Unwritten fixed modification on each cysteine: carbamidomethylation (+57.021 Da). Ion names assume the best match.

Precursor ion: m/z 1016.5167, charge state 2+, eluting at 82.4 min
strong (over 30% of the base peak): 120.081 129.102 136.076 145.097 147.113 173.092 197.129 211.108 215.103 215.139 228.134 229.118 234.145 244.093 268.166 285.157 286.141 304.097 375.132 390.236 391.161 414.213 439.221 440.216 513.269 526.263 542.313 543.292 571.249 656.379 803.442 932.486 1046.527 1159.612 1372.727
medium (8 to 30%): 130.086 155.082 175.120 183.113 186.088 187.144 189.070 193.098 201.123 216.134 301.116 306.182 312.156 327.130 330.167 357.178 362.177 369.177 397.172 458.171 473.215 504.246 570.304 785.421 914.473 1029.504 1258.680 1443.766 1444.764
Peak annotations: 1159.612 y10, 803.442 y7, 543.292 y5, 1046.527 y9, 526.263 y5-NH3, 234.145 y2, 390.236 y4, 129.102 y1-H2O, 120.081 Imm-F, 656.379 y6, 173.092 b2, 304.097 int(DGM), 268.166 b3-H2O, 244.093 int(NE), 286.141 int(LDG), 391.161 int(NEF), 440.216 b5-H2O, 932.486 y8, 228.134 int(LN), 145.097 a2, 414.213 int(FLH[+15.9949]), 229.118 int(LD), 1372.727 y12, 215.139 int(TL), 147.113 y1, 285.157 int(ANV), 375.132 int(DGMA), 197.129 int(TL-H2O), 357.178 int(LNE), 1258.680 y11, 914.473 y8-H2O, 216.134 y2-H2O, 130.086 y1-NH3, 187.144 int(TL-CO), 330.167 int(TLD), 1444.764 y13 13C, 1443.766 y13, 189.070 int(GM), 155.082 b2-H2O, 186.088 int(AN), 504.246 int(LNEF), 1029.504 y9-NH3, 312.156 int(TLD-H2O), 201.123 int(LD-CO)
First choice: ATLDGMANVLNEFLH[+15.9949]GVSK
How sure: high, 90%
Modifications: oxidation on H15; Calculated monoisotopic mass: 2031.0095 Da; Error: +4.6 ppm; Share of listed intensity explained: 77%; Cleavages seen: 13 of 18; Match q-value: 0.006; Protein's organism: Treponema denticola; Neutral mass: 2031.019 Da

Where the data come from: The sample originates from Treponema denticola ATCC 35405. Experimental condition: strain: ATCC 35405. Protease for the digest: trypsin. Tandem mass spectra were obtained on Q Exactive by means of HCD fragmentation.